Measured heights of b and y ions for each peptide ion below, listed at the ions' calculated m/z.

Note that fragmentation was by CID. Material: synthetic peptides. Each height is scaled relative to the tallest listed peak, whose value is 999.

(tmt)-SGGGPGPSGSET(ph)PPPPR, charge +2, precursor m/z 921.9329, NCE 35
369.224, Intensität 20 = y3
466.277, Intensität 20 = y4
488.267, Intensität 10 = b4
563.330, Intensität 579 = y5
642.341, Intensität 10 = b6
826.426, Intensität 10 = b8
873.387, Intensität 999 = y7
883.447, Intensität 10 = b9
1099.522, Intensität 20 = b11
1280.536, Intensität 20 = b12

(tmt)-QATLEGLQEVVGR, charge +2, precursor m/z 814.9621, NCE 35
232.140, Intensität 20 = y2
331.209, Intensität 90 = y3
344.193, Intensität 20 = y6^2
358.229, Intensität 549 = b1
400.735, Intensität 170 = y7^2
429.266, Intensität 340 = b2
430.277, Intensität 360 = y4
530.314, Intensität 420 = b3
559.320, Intensität 120 = y5
600.833, Intensität 390 = y11^2
643.398, Intensität 350 = b4
687.378, Intensität 150 = y6
772.440, Intensität 909 = b5
800.462, Intensität 100 = y7
829.462, Intensität 350 = b6
857.484, Intensität 999 = y8
942.546, Intensität 370 = b7
986.527, Intensität 519 = y9
1070.604, Intensität 180 = b8
1099.611, Intensität 430 = y10
1199.647, Intensität 410 = b9
1200.658, Intensität 739 = y11
1271.695, Intensität 859 = y12
1298.715, Intensität 250 = b10
1397.784, Intensität 130 = b11
1454.805, Intensität 160 = b12

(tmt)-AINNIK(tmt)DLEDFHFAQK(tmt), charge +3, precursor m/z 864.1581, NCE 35
301.207, Intensität 40 = b1
376.276, Intensität 140 = y1
414.291, Intensität 50 = b2
430.253, Intensität 30 = y5^2
503.787, Intensität 50 = y6^2
504.334, Intensität 160 = y2
528.334, Intensität 30 = b3
556.863, Intensität 70 = b6^2
561.301, Intensität 40 = y7^2
575.371, Intensität 250 = y3
614.377, Intensität 519 = b7^2
625.822, Intensität 20 = y8^2
642.377, Intensität 40 = b4
670.919, Intensität 30 = b8^2
682.364, Intensität 80 = y9^2
722.440, Intensität 360 = y4
735.440, Intensität 200 = b9^2
739.878, Intensität 30 = y10^2
755.461, Intensität 60 = b5
792.953, Intensität 999 = b10^2
859.499, Intensität 30 = y5
866.488, Intensität 30 = b11^2
918.506, Intensität 30 = y11^2
935.017, Intensität 420 = b12^2
975.048, Intensität 40 = y12^2
1006.567, Intensität 350 = y6
1008.551, Intensität 290 = b13^2
1032.070, Intensität 50 = y13^2
1044.070, Intensität 50 = b14^2
1089.091, Intensität 60 = y14^2
1108.099, Intensität 110 = b15^2
1112.719, Intensität 20 = b6
1121.594, Intensität 60 = y7
1145.633, Intensität 50 = y15^2
1227.746, Intensität 100 = b7
1250.637, Intensität 30 = y8
1340.830, Intensität 20 = b8
1363.721, Intensität 120 = y9
1478.748, Intensität 10 = y10
1584.900, Intensität 80 = b10
1731.968, Intensität 10 = b11

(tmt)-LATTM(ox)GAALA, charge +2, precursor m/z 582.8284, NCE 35
203.139, Intensität 182 = y2
891.481, Intensität 272 = b7
962.518, Intensität 999 = b8

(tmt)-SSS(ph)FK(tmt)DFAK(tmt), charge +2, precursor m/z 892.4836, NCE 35
317.202, Intensität 30 = b1
376.276, Intensität 150 = y1
404.234, Intensität 40 = b2
447.313, Intensität 80 = y2
533.837, Intensität 20 = y5^2
538.283, Intensität 20 = b5^2
571.233, Intensität 260 = b3
594.381, Intensität 999 = y3
595.797, Intensität 200 = b6^2
607.371, Intensität 40 = y6^2
690.870, Intensität 20 = y7^2
704.849, Intensität 50 = b8^2
709.408, Intensität 120 = y4
718.301, Intensität 20 = b4
734.386, Intensität 30 = y8^2
1066.666, Intensität 70 = y5
1075.559, Intensität 90 = b5
1190.586, Intensität 400 = b6
1213.734, Intensität 210 = y6
1337.654, Intensität 30 = b7
1380.733, Intensität 10 = y7
1408.691, Intensität 60 = b8
1467.765, Intensität 10 = y8

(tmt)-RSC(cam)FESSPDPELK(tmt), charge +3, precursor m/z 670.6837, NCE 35
358.231, Intensität 90 = y4^2
376.276, Intensität 70 = y1
455.226, Intensität 10 = b5^2
473.303, Intensität 30 = b2
489.360, Intensität 60 = y2
498.742, Intensität 70 = b6^2
507.787, Intensität 10 = y7^2
542.258, Intensität 70 = b7^2
590.785, Intensität 20 = b8^2
615.824, Intensität 10 = y9^2
618.402, Intensität 40 = y3
633.334, Intensität 40 = b3
648.298, Intensität 999 = b9^2
715.455, Intensität 400 = y4
761.346, Intensität 20 = b11^2
769.374, Intensität 20 = y11^2
817.888, Intensität 30 = b12^2
830.482, Intensität 20 = y5
909.445, Intensität 10 = b5
927.535, Intensität 90 = y6
996.477, Intensität 30 = b6
1014.567, Intensität 10 = y7
1083.509, Intensität 20 = b7
1295.589, Intensität 10 = b9

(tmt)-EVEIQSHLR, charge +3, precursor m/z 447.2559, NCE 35
175.119, Intensität 40 = y1
213.135, Intensität 50 = y3^2
256.651, Intensität 80 = y4^2
288.203, Intensität 110 = y2
320.680, Intensität 70 = y5^2
377.222, Intensität 320 = y6^2
425.262, Intensität 190 = y3
458.281, Intensität 150 = b2
491.277, Intensität 10 = y8^2
512.294, Intensität 779 = y4
526.782, Intensität 80 = b7^2
583.324, Intensität 60 = b8^2
587.324, Intensität 999 = b3
640.353, Intensität 340 = y5
700.408, Intensität 280 = b4
753.437, Intensität 30 = y6
828.466, Intensität 40 = b5
915.498, Intensität 20 = b6

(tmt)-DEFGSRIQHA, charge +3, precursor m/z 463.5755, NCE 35
227.114, Intensität 97 = y2
345.197, Intensität 129 = b1
384.709, Intensität 16 = y7^2
474.240, Intensität 306 = b2
517.777, Intensität 97 = b7^2
522.765, Intensität 48 = y9^2
581.806, Intensität 999 = b8^2
621.308, Intensität 32 = b3
650.336, Intensität 290 = b9^2
678.330, Intensität 32 = b4
768.411, Intensität 16 = y7

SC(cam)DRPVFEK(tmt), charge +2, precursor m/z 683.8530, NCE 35
248.070, Intensität 50 = b2
358.163, Intensität 330 = b6^2
363.097, Intensität 30 = b3
376.276, Intensität 749 = y1
424.758, Intensität 30 = y5^2
431.697, Intensität 30 = b7^2
496.219, Intensität 30 = b8^2
502.808, Intensität 10 = y6^2
505.318, Intensität 280 = y2
519.198, Intensität 20 = b4
560.322, Intensität 60 = y7^2
616.251, Intensität 80 = b5
652.387, Intensität 999 = y3
715.319, Intensität 40 = b6
751.455, Intensität 50 = y4
862.388, Intensität 290 = b7
991.430, Intensität 519 = b8
1004.609, Intensität 20 = y6
1119.636, Intensität 150 = y7

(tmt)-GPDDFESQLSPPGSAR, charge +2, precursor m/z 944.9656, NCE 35
287.192, Intensität 50 = b1
384.244, Intensität 10 = b2
390.210, Intensität 20 = y4
487.262, Intensität 50 = y5
499.271, Intensität 619 = b3
500.265, Intensität 90 = y10^2
584.315, Intensität 519 = y6
614.298, Intensität 949 = b4
671.347, Intensität 220 = y7
761.367, Intensität 80 = b5
784.431, Intensität 120 = y8
890.409, Intensität 310 = b6
912.490, Intensität 140 = y9
977.441, Intensität 60 = b7
999.522, Intensität 400 = y10
1105.500, Intensität 170 = b8
1128.564, Intensität 80 = y11
1218.584, Intensität 250 = b9
1275.633, Intensität 999 = y12
1305.616, Intensität 500 = b10
1390.660, Intensität 549 = y13
1402.669, Intensität 20 = b11
1556.743, Intensität 10 = b13
1602.740, Intensität 90 = y15
1643.775, Intensität 10 = b14
1714.812, Intensität 60 = b15

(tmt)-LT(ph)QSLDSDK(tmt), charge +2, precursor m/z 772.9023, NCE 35
343.254, Intensität 120 = b1
376.276, Intensität 770 = y1
491.303, Intensität 48 = y2
524.268, Intensität 181 = b2
578.335, Intensität 999 = y3
652.327, Intensität 132 = b3
693.362, Intensität 241 = y4
739.359, Intensität 72 = b4
806.446, Intensität 193 = y5
852.443, Intensität 48 = b5
893.478, Intensität 457 = y6
967.470, Intensität 554 = b6
1021.536, Intensität 626 = y7
1054.502, Intensität 24 = b7
1169.529, Intensität 349 = b8
1202.550, Intensität 36 = y8

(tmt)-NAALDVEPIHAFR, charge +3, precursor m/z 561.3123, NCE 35
175.119, Intensität 20 = y1
265.645, Intensität 100 = y4^2
322.187, Intensität 50 = y2
344.213, Intensität 30 = b1
370.714, Intensität 579 = y6^2
393.224, Intensität 140 = y3
415.250, Intensität 40 = b2
435.235, Intensität 20 = y7^2
484.769, Intensität 280 = y8^2
486.287, Intensität 220 = b3
530.283, Intensität 270 = y4
542.283, Intensität 70 = y9^2
598.825, Intensität 20 = y10^2
599.371, Intensität 160 = b4
643.367, Intensität 70 = y5
645.356, Intensität 70 = b10^2
680.875, Intensität 50 = b11^2
714.398, Intensität 849 = b5
740.420, Intensität 999 = y6
754.409, Intensität 30 = b12^2
813.467, Intensität 210 = b6
869.463, Intensität 150 = y7
942.509, Intensität 360 = b7
968.531, Intensität 20 = y8
1083.558, Intensität 20 = y9
1152.646, Intensität 30 = b9